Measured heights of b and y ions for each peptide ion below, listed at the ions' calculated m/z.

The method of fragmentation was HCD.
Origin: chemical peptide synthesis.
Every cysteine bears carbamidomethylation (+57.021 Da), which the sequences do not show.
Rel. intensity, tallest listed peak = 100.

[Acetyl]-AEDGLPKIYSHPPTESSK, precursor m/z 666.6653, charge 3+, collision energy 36
(745.373 : 100) [y7]
(648.320 : 37) [y6]
(373.190 : 33) [y7(2+)]
(415.146 : 33) [b4]
(358.124 : 31) [b3]
(735.883 : 25) [y13(2+)]
(243.098 : 15) [b2]
(321.177 : 14) [y3]
(1132.527 : 12) [y10]
(147.113 : 10) [y1]
(1245.611 : 10) [y11]
(234.145 : 8) [y2]
(623.309 : 8) [y11(2+)]
(969.464 : 7) [y9]
(551.267 : 6) [y5]
(687.357 : 6) [y12(2+)]
(882.432 : 6) [y8]
(324.664 : 5) [y6(2+)]
(450.219 : 5) [y4]
(866.462 : 5) [b8]
(820.936 : 4) [y15(2+)]
(441.719 : 3) [y8(2+)]
(566.767 : 3) [y10(2+)]
(878.449 : 3) [y16(2+)]
(1253.616 : 3) [b11]
(485.235 : 2) [y9(2+)]
(528.230 : 2) [b5]
(1029.525 : 2) [b9]
(1116.557 : 2) [b10]
(1470.759 : 2) [y13]

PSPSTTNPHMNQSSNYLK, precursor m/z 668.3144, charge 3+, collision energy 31
(909.926 : 100) [y16(2+)]
(185.092 : 81) [b2]
(861.399 : 58) [y15(2+)]
(953.469 : 48) [y8]
(659.814 : 35) [y11(2+)]
(817.883 : 35) [y14(2+)]
(1318.621 : 23) [y11]
(767.359 : 20) [y13(2+)]
(1084.509 : 18) [y9]
(147.113 : 15) [y1]
(611.288 : 14) [y10(2+)]
(260.197 : 13) [y2]
(711.367 : 10) [y6]
(716.836 : 8) [y12(2+)]
(369.177 : 7) [b4]
(423.260 : 7) [y3]
(839.426 : 5) [y7]
(1221.568 : 5) [y10]
(624.335 : 4) [y5]
(690.304 : 4) [b13(2+)]
(537.303 : 3) [y4]
(460.217 : 2) [b9(2+)]
(685.315 : 2) [b7]
(733.820 : 2) [b14(2+)]
(1432.664 : 2) [y12]
(790.842 : 1) [b15(2+)]
(872.373 : 1) [b16(2+)]

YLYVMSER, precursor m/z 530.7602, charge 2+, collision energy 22
(784.366 : 100) [y6]
(277.155 : 51) [b2]
(522.234 : 28) [y4]
(621.302 : 28) [y5]
(440.218 : 14) [b3]
(391.194 : 8) [y3]
(392.687 : 8) [y6(2+)]
(897.450 : 6) [y7]
(539.286 : 4) [b4]
(670.327 : 2) [b5]

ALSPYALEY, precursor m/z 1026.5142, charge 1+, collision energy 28
(603.314 : 100) [b6]
(755.361 : 80) [y6]
(532.277 : 63) [b5]
(716.398 : 38) [b7]
(845.440 : 20) [b8]
(842.393 : 16) [y7]
(185.128 : 13) [b2]
(272.160 : 12) [b3]
(311.124 : 8) [y2]
(495.245 : 7) [y4]
(369.213 : 6) [b4]
(424.208 : 5) [y3]
(658.308 : 2) [y5]